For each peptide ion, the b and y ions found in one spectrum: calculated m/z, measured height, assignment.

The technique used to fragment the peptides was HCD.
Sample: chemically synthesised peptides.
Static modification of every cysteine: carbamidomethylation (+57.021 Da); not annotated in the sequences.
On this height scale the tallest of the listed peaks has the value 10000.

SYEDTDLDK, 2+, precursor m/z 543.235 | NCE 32
{147.113, 1200} <y(1)>
{251.103, 2900} <b(2)>
{262.140, 2200} <y(2)>
{375.224, 1899} <y(3)>
{380.145, 300} <b(3)>
{490.251, 800} <y(4)>
{499.719, 100} <y(8)++>
{591.298, 2500} <y(5)>
{706.325, 4500} <y(6)>
{835.368, 10000} <y(7)>
{998.431, 600} <y(8)>

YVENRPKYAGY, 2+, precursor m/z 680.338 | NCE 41
{182.081, 6499} <y(1)>
{239.103, 4099} <y(2)>
{263.139, 2900} <b(2)>
{662.326, 2700} <b(5)>
{698.351, 2100} <y(6)>
{854.452, 900} <y(7)>
{887.473, 3701} <b(7)>
{968.495, 3701} <y(8)>
{1050.537, 500} <b(8)>
{1097.537, 10000} <y(9)>
{1196.606, 3799} <y(10)>

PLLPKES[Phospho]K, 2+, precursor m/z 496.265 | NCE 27
{147.113, 200} <y(1)>
{211.144, 10000} <b(2)>
{314.111, 300} <y(2)>
{324.228, 4399} <b(3)>
{391.196, 300} <y(6)++>
{443.154, 100} <y(3)>
{571.249, 200} <y(4)>
{668.302, 6201} <y(5)>
{678.419, 300} <b(6)>
{781.386, 3101} <y(6)>
{894.470, 800} <y(7)>

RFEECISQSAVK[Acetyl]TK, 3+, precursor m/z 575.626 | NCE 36
{147.113, 1000} <y(1)>
{248.160, 1600} <y(2)>
{281.635, 300} <b(4)++>
{304.177, 400} <b(2)>
{418.266, 4299} <y(3)>
{433.219, 1100} <b(3)>
{461.708, 1300} <b(7)++>
{517.334, 2500} <y(4)>
{562.262, 5698} <b(4)>
{588.372, 2400} <y(5)>
{675.404, 4600} <y(6)>
{722.293, 10000} <b(5)>
{803.462, 1100} <y(7)>
{835.377, 2600} <b(6)>
{890.494, 2200} <y(8)>
{922.409, 1000} <b(7)>
{1050.467, 300} <b(8)>

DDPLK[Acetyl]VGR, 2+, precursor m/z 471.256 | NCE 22
{231.061, 700} <b(2)>
{232.140, 500} <y(2)>
{328.114, 300} <b(3)>
{331.209, 900} <y(3)>
{356.229, 10000} <y(6)++>
{413.743, 300} <y(7)++>
{441.198, 200} <b(4)>
{501.314, 800} <y(4)>
{611.304, 400} <b(5)>
{614.398, 400} <y(5)>
{710.372, 200} <b(6)>
{711.451, 1400} <y(6)>

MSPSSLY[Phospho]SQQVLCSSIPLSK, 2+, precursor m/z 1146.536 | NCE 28
{234.145, 800} <y(2)>
{444.282, 10000} <y(4)>
{557.366, 800} <y(5)>
{603.281, 200} <b(6)>
{644.398, 500} <y(6)>
{731.430, 1100} <y(7)>
{846.310, 200} <b(7)>
{891.460, 2000} <y(8)>
{933.342, 200} <b(8)>
{1004.544, 2400} <y(9)>
{1037.500, 3401} <y(18)++>
{1103.613, 1000} <y(10)>
{1189.459, 500} <b(10)>
{1231.672, 600} <y(11)>
{1288.528, 700} <b(11)>
{1401.612, 200} <b(12)>
{1446.762, 1000} <y(13)>
{1689.792, 700} <y(14)>

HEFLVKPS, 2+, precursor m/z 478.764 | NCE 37
{203.103, 10000} <y(2)>
{267.109, 5000} <b(2)>
{331.198, 900} <y(3)>
{414.177, 3601} <b(3)>
{426.242, 400} <b(7)++>
{527.261, 2900} <b(4)>
{626.330, 1300} <b(5)>
{690.419, 100} <y(6)>
{754.425, 100} <b(6)>

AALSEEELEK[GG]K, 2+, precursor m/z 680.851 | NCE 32
{143.081, 2200} <b(2)>
{147.113, 900} <y(1)>
{256.166, 1600} <b(3)>
{343.198, 800} <b(4)>
{389.251, 4399} <y(2)>
{472.240, 400} <b(5)>
{518.293, 2600} <y(3)>
{553.272, 600} <y(8)++>
{601.283, 200} <b(6)>
{609.814, 600} <y(9)++>
{631.377, 2500} <y(4)>
{645.333, 200} <y(10)++>
{730.325, 300} <b(7)>
{760.420, 3201} <y(5)>
{889.463, 4199} <y(6)>
{1018.505, 3701} <y(7)>
{1105.537, 10000} <y(8)>
{1218.621, 1600} <y(9)>

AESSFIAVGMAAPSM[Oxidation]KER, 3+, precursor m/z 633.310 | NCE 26
{175.119, 500} <y(1)>
{201.087, 4900} <b(2)>
{288.119, 600} <b(3)>
{375.151, 100} <b(4)>
{382.192, 500} <y(6)++>
{417.711, 200} <y(7)++>
{453.229, 200} <y(8)++>
{518.749, 200} <y(9)++>
{522.219, 200} <b(5)>
{547.260, 2200} <y(10)++>
{596.794, 2000} <y(11)++>
{632.313, 5200} <y(12)++>
{635.304, 200} <b(6)>
{688.855, 4199} <y(13)++>
{762.389, 2700} <y(14)++>
{763.377, 3301} <y(6)>
{805.905, 2100} <y(15)++>
{834.414, 1200} <y(7)>
{849.421, 10000} <y(16)++>
{905.451, 1500} <y(8)>
{913.942, 500} <y(17)++>
{1036.491, 500} <y(9)>
{1093.513, 2100} <y(10)>
{1192.581, 500} <y(11)>
{1263.618, 400} <y(12)>

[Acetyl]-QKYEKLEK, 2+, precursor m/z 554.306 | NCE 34
{147.113, 4399} <y(1)>
{276.155, 2500} <y(2)>
{299.171, 200} <b(2)>
{389.239, 2500} <y(3)>
{405.224, 300} <y(6)++>
{462.235, 1300} <b(3)>
{469.271, 6099} <y(7)++>
{517.334, 2900} <y(4)>
{591.277, 1100} <b(4)>
{646.377, 3601} <y(5)>
{719.372, 400} <b(5)>
{809.440, 10000} <y(6)>
{832.456, 700} <b(6)>
{937.535, 6201} <y(7)>
{961.499, 1000} <b(7)>

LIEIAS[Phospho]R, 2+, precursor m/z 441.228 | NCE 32
{175.119, 5498} <y(1)>
{227.175, 10000} <b(2)>
{342.117, 500} <y(2)>
{356.218, 2200} <b(3)>
{526.238, 1400} <y(4)>
{655.281, 2400} <y(5)>
{768.365, 900} <y(6)>

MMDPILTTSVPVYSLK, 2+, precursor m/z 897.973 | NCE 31
{147.113, 800} <y(1)>
{260.197, 500} <y(2)>
{263.088, 900} <b(2)>
{347.229, 1600} <y(3)>
{378.115, 2700} <b(3)>
{475.168, 1200} <b(4)>
{510.292, 2200} <y(4)>
{588.252, 1400} <b(5)>
{609.361, 200} <y(5)>
{701.336, 1100} <b(6)>
{706.413, 10000} <y(6)>
{709.419, 600} <y(13)++>
{802.384, 400} <b(7)>
{805.482, 1200} <y(7)>
{892.514, 2100} <y(8)>
{993.562, 3601} <y(9)>
{1094.609, 6499} <y(10)>
{1207.693, 4299} <y(11)>
{1320.777, 500} <y(12)>
{1417.830, 1000} <y(13)>
{1532.857, 400} <y(14)>

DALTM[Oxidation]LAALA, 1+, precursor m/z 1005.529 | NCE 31
{401.203, 3955} <b(4)>
{548.238, 9121} <b(5)>
{661.323, 7690} <b(6)>
{732.360, 10000} <b(7)>
{803.397, 7031} <b(8)>

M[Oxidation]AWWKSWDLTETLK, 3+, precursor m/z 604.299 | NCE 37
{147.113, 8042} <y(1)>
{219.080, 4783} <b(2)>
{260.197, 4565} <y(2)>
{360.170, 217} <b(5)++>
{361.245, 6738} <y(3)>
{405.159, 4565} <b(3)>
{490.287, 3696} <y(4)>
{591.238, 652} <b(4)>
{591.335, 9565} <y(5)>
{610.830, 2610} <y(10)++>
{703.869, 870} <y(11)++>
{704.419, 6523} <y(6)>
{796.909, 435} <y(12)++>
{806.365, 435} <b(6)>
{819.446, 7393} <y(7)>
{832.428, 435} <y(13)++>
{1005.525, 3479} <y(8)>
{1092.557, 10000} <y(9)>
{1107.472, 435} <b(8)>
{1220.652, 2827} <y(10)>
{1406.731, 217} <y(11)>